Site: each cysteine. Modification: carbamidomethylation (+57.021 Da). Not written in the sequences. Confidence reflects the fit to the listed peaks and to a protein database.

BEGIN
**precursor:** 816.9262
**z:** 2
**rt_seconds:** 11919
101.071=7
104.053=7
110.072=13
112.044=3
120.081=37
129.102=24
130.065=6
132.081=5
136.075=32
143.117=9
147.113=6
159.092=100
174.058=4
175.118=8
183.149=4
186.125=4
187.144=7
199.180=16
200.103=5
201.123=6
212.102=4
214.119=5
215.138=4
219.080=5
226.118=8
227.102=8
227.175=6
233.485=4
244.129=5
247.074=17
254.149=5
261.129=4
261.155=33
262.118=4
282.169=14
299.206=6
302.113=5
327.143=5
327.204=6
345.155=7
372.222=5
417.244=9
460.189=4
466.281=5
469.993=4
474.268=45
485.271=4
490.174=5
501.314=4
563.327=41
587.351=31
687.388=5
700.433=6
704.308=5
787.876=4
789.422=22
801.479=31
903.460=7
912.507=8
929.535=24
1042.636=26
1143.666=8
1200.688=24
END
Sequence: MDWGTLQTILGGVNK (confidence 0.99)
Formula: C72H117N19O22S
Explained intensity: 68%
Cleavages seen: 12 of 14
Taxon: Homo sapiens
Order not shown by the fragments: M1-D2, G12-V13
Peak annotations: 147.113 y1+, 261.155 y2+, 417.244 y4+, 474.268 y5+, 587.351 y6+, 700.433 y7+, 801.479 y8+, 929.535 y9+, 1042.636 y10+, 1143.666 y11+, 1200.688 y12+, 247.074 b2+, 490.174 b4+, 704.308 b6+, 129.102 y1-H2O+, 244.129 y2-NH3+, 912.507 y9-NH3+, 563.327 y11-H2O++, 219.080 a2+, 186.125 VN-CO internal, 187.144 TL-CO internal, 199.180 IL-CO internal, 214.119 VN internal, 215.138 TL internal, 227.175 IL internal, 302.113 DW internal, 327.143 WGT-H2O internal, 327.204 LGGV internal, 345.155 WGT internal, 101.071 Q immonium, 104.053 M immonium, 159.092 W immonium

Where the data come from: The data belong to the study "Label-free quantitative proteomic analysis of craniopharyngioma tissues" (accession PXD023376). The sample was sourced from Homo sapiens. Conditions of this sample: material: tumor tissue; clinical group: adamantinomatous craniopharyngioma. For digestion, trypsin was used. Data were collected with HCD fragmentation on Q Exactive Plus.